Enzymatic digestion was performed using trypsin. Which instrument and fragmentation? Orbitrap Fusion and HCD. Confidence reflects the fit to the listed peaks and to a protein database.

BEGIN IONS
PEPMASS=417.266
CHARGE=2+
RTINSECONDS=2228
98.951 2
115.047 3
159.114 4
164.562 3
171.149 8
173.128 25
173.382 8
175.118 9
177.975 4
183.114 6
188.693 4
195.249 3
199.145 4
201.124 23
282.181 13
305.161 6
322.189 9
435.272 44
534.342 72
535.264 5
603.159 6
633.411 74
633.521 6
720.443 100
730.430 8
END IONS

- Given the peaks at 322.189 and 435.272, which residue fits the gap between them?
  Observed 113.083, residue mass 113.084, matched to leucine or isoleucine (L/I).

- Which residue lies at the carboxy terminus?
  Arginine, R.

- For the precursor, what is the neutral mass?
  The expression (m/z − 1.00728) × 2 evaluates to 832.517 Da.

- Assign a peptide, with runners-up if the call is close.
  LSVVLFR
P(correct): 99%

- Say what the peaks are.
  - int VV-CO, 171.149
- a2+, 173.128
- y1+, 175.118
- b2-H2O+, 183.114
- int VV, 199.145
- b2+, 201.124
- b3-H2O+, 282.181
- y2-NH3+, 305.161
- y2+, 322.189
- y3+, 435.272
- y4+, 534.342
- y5+, 633.411
- y6+, 720.443

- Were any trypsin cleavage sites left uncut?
  Count: 0.

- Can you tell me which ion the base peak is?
  The identity of the m/z 720.443 peak is y6+: the last 6 residues (SVVLFR), charge 1+.

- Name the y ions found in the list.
  y1, y2, y3, y4, y5 and y6.

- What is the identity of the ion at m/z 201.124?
  Identity of m/z 201.124: b2+ - the first 2 residues (LS), charge 1+.